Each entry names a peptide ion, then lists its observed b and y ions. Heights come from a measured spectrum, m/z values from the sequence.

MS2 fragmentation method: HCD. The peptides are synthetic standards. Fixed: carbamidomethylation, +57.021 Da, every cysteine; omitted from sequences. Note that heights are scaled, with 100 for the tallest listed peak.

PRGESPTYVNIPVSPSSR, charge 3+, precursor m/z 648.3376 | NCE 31
> 175.119:3 (y1)
> 312.659:1 (b6^2)
> 349.183:1 (y3)
> 363.182:2 (b7^2)
> 365.198:15 (y7^2)
> 440.225:1 (b4)
> 444.714:12 (b8^2)
> 446.236:7 (y4)
> 494.248:7 (b9^2)
> 527.257:3 (b5)
> 533.268:16 (y5)
> 551.270:12 (b10^2)
> 607.812:6 (b11^2)
> 632.336:8 (y6)
> 725.358:8 (b7)
> 729.389:100 (y7)
> 842.473:4 (y8)
> 888.421:19 (b8)
> 956.516:8 (y9)
> 987.489:8 (b9)
> 1055.584:2 (y10)
> 1101.532:18 (b10)
> 1214.616:6 (b11)

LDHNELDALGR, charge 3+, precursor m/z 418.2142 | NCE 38
> 175.119:79 (y1)
> 229.118:7 (b2)
> 232.140:77 (y2)
> 345.224:72 (y3)
> 366.177:36 (b3)
> 416.262:97 (y4)
> 480.220:37 (b4)
> 531.289:100 (y5)
> 609.263:52 (b5)

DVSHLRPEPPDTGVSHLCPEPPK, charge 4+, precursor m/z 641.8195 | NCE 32
> 147.113:15 (y1)
> 215.103:16 (b2)
> 244.166:30 (y2)
> 341.218:100 (y3)
> 354.693:8 (b6^2)
> 439.194:11 (b4)
> 467.741:27 (b8^2)
> 489.247:14 (y8^2)
> 516.267:14 (b9^2)
> 532.763:11 (y9^2)
> 544.268:19 (y15^3)
> 552.278:6 (b5)
> 567.314:19 (y5)
> 575.617:16 (b16^3)
> 622.307:12 (b11^2)
> 661.332:19 (y12^2)
> 666.655:30 (b18^3)
> 671.667:5 (y18^3)
> 701.341:28 (b13^2)
> 708.379:9 (b6)
> 709.362:21 (y19^3)
> 727.344:28 (y6)
> 742.020:34 (b20^3)
> 750.876:12 (b14^2)
> 755.048:13 (y20^3)
> 767.372:16 (y14^2)
> 774.371:5 (b21^3)
> 784.058:49 (y21^3)
> 794.392:18 (b15^2)
> 815.898:17 (y15^2)
> 840.428:20 (y7)
> 862.921:6 (b16^2)
> 880.420:5 (y16^2)
> 919.463:5 (b17^2)
> 934.474:21 (b8)
> 977.487:9 (y8)
> 999.479:9 (b18^2)
> 1031.527:5 (b9)
> 1112.526:6 (b20^2)